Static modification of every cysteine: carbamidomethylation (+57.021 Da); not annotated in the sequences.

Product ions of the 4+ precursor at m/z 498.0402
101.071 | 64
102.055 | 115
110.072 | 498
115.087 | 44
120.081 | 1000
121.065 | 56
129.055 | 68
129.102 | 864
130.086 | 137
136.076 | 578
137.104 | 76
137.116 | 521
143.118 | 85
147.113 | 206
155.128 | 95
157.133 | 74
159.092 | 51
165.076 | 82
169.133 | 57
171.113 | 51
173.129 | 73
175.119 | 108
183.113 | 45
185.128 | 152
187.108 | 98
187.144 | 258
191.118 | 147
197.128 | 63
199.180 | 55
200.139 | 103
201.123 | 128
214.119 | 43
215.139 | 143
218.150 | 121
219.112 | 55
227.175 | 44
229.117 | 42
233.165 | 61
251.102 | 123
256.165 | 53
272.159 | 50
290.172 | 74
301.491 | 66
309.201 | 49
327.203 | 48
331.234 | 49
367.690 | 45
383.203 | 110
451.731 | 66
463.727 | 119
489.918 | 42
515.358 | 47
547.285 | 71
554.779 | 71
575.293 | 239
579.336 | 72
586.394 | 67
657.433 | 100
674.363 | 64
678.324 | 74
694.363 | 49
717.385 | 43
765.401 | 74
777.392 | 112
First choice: FAKTKEEVEAAKAAALLAK (prob. 0.90)
PTMs: none; Formula: C90H153N23O27; Theoretical neutral mass: 1988.1306 Da; Precursor error: +0.5 ppm; Share of listed intensity explained: 39%; Cleavages seen: 7 of 18; From protein: UBX domain-containing protein 4 (UBXN4, Q92575); Location: 283-301; Protein's organism: Homo sapiens; Neutral mass: 1988.132 Da; Stretches of unproven order: F1-A2, K3-K12, A15-L16
Peak identities:
101.071 | 64 <?>
102.055 | 115 <E immonium>
110.072 | 498 <?>
115.087 | 44 <?>
120.081 | 1000 <F immonium>
121.065 | 56 <?>
129.055 | 68 <?>
129.102 | 864 <y1-H2O>
130.086 | 137 <y1-NH3>
136.076 | 578 <?>
137.104 | 76 <?>
137.116 | 521 <?>
143.118 | 85 <?>
147.113 | 206 <y1>
155.128 | 95 <?>
157.133 | 74 <?>
159.092 | 51 <?>
165.076 | 82 <?>
169.133 | 57 <?>
171.113 | 51 <?>
173.129 | 73 <?>
175.119 | 108 <?>
183.113 | 45 <?>
185.128 | 152 <?>
187.108 | 98 <?>
187.144 | 258 <?>
191.118 | 147 <a2>
197.128 | 63 <?>
199.180 | 55 <?>
200.139 | 103 <y2-H2O>
201.123 | 128 <y2-NH3>
214.119 | 43 <internal AAA>
215.139 | 143 <?>
218.150 | 121 <y2>
219.112 | 55 <b2>
227.175 | 44 <?>
229.117 | 42 <?>
233.165 | 61 <?>
251.102 | 123 <?>
256.165 | 53 <internal AAL>
272.159 | 50 <?>
290.172 | 74 <?>
301.491 | 66 <?>
309.201 | 49 <?>
327.203 | 48 <internal AAAL>
331.234 | 49 <y3>
367.690 | 45 <?>
383.203 | 110 <?>
451.731 | 66 <?>
463.727 | 119 <?>
489.918 | 42 <?>
515.358 | 47 <y5>
547.285 | 71 <?>
554.779 | 71 <?>
575.293 | 239 <?>
579.336 | 72 <?>
586.394 | 67 <y6>
657.433 | 100 <y7>
674.363 | 64 <?>
678.324 | 74 <?>
694.363 | 49 <?>
717.385 | 43 <?>
765.401 | 74 <?>
777.392 | 112 <?>

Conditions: Origin (species): Homo sapiens. Sample details: material: breast tumour tissue (FFPE) spiked with super-SILAC mix. Peptides were generated by digestion with trypsin. The technique used to fragment the peptides was HCD.